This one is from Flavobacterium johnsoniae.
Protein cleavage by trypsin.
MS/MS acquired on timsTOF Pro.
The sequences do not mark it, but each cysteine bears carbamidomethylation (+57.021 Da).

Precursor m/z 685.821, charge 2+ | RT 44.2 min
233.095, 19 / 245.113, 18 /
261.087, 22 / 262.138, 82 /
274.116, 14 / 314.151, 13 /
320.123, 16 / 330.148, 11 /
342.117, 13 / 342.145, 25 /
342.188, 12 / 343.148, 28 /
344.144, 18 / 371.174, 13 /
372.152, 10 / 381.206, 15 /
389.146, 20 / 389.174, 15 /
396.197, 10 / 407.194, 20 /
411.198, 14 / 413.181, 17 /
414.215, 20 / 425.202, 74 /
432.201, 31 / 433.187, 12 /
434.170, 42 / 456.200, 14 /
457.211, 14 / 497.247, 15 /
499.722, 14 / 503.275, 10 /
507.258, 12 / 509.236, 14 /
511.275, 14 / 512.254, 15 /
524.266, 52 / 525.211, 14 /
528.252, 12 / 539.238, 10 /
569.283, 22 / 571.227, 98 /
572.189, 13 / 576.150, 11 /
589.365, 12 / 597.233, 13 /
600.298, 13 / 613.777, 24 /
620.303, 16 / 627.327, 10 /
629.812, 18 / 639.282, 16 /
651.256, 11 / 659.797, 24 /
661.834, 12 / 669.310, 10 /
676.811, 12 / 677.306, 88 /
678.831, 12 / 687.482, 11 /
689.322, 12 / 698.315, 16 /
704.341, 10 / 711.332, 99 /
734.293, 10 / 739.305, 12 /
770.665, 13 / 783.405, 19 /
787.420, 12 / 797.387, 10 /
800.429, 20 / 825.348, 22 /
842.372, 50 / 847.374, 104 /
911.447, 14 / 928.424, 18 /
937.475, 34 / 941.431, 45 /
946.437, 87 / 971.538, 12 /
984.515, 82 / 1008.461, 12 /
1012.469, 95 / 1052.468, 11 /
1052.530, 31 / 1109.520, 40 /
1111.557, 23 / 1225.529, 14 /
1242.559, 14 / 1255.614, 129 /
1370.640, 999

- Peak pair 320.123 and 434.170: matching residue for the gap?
  The spacing comes out at 114.047. That corresponds to asparagine (N), residue mass 114.043.

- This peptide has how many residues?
  The peptide is 11 residues long.

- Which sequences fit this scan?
  1) DGFNHIYVYDK | 0.98

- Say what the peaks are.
  y2-NH3 245.113; y2 262.138; b3 320.123; y3-H2O 407.194; int HIY 414.215; y3 425.202; b4 434.170; int GFNH 456.200; y4 524.266; int NHIY 528.252; b5 571.227; precursor-H2O++ 676.811; precursor-NH3++ 677.306; y6-NH3 783.405; y6 800.429; b7 847.374; b8-H2O 928.424; y7 937.475; b8 946.437; b9 1109.520; y10 1255.614; precursor 1370.640

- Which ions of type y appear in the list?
  y2, y3, y4, y6, y7 and y10.

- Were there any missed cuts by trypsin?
  None were missed.

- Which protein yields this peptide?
  Dipeptidyl-peptidase-4 (SAMN05444388_101522, A0A1M5GQZ5), residues 344 to 354.

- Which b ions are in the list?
  b3, b4, b5, b7, b8 and b9.